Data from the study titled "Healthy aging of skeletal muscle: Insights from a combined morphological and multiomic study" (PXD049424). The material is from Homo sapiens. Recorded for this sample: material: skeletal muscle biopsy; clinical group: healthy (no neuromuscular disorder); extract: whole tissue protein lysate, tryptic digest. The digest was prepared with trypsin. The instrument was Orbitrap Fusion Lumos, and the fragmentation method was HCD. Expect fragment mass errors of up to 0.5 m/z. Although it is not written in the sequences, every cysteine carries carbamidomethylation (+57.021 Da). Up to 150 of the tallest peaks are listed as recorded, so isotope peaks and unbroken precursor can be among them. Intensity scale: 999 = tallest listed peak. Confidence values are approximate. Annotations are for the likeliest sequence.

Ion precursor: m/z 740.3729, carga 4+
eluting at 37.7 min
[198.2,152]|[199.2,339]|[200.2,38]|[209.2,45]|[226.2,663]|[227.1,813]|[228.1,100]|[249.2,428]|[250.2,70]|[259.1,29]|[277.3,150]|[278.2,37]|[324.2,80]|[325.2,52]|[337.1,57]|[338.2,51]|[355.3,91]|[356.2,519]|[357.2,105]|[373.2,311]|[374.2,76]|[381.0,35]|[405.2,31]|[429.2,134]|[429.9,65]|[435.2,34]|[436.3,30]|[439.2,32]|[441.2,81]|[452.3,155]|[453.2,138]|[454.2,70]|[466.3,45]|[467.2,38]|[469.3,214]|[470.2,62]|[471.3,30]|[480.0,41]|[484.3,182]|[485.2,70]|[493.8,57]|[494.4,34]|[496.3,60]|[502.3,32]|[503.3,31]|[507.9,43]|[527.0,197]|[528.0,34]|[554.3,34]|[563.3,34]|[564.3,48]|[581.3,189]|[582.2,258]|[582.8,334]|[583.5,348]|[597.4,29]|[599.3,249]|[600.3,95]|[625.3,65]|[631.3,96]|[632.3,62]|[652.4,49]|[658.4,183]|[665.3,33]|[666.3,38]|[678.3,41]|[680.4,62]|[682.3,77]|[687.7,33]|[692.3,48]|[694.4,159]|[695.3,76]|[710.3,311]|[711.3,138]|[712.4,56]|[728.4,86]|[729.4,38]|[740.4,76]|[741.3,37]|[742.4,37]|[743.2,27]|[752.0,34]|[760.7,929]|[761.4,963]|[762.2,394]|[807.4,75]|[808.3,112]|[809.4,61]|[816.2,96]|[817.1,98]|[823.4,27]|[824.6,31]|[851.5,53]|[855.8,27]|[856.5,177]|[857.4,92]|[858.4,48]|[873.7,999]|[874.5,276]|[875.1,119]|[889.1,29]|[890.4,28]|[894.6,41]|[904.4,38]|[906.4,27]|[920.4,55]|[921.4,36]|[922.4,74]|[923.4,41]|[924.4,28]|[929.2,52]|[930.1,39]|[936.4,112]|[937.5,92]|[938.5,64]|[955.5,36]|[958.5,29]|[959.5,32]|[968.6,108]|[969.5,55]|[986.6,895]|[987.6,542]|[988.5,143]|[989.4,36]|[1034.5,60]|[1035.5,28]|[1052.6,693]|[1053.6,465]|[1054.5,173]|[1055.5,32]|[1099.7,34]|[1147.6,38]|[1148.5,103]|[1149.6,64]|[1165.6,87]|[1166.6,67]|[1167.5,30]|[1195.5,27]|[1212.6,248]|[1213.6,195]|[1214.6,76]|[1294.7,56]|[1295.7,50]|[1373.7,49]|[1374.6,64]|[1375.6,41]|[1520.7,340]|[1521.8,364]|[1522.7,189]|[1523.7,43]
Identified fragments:
y3 +PEK: 373.2
y5 +PE: 599.3
y6 +E: 728.4
y7 +K: 856.5
y8 +V: 955.5
y9 +P: 1052.6
y9 2+: 527.0
y10 +I: 1165.6
y10 2+: 583.5
y11 +E: 1294.7
y13 +PE: 1520.7
y13 2+: 761.4
y15 2+ +PQ: 873.7
y15 3+: 582.8
y17 2+ +PE: 986.6
y17 3+: 658.4
b2 +YI: 277.3
b3 +K: 405.2
b5 +PE: 631.3
b10: 1212.6
y3-H2O: 355.3
y3-NH3: 356.2
y5-H2O: 581.3
y5-NH3: 582.2
y9-H2O: 1034.5
y10-NH3: 1148.5
b6-H2O: 742.4
b10-NH3: 1195.5
a2: 249.2
b7 2+ or y7 2+: 429.2
b4-H2O or y4-H2O: 484.3
b12-H2O 2+ or y6-H2O: 710.3
y3-NH3 isotope: 357.2
y3 isotope: 374.2
y5 isotope: 600.3
y6 isotope: 729.4
y9 isotope: 1053.6
y10-NH3 isotope: 1149.6
y10 isotope: 1166.6
b10 isotope: 1213.6
y11 isotope: 1295.7
y13 isotope: 1521.8
Ranking:
1) YIKPEEPEPEPQPEEIPVKEPEPEK via the M+1 peak (confidence 60%)
2) none of these (confidence 40%)
Neutral mass: 2957.462 Da (M+1 peak)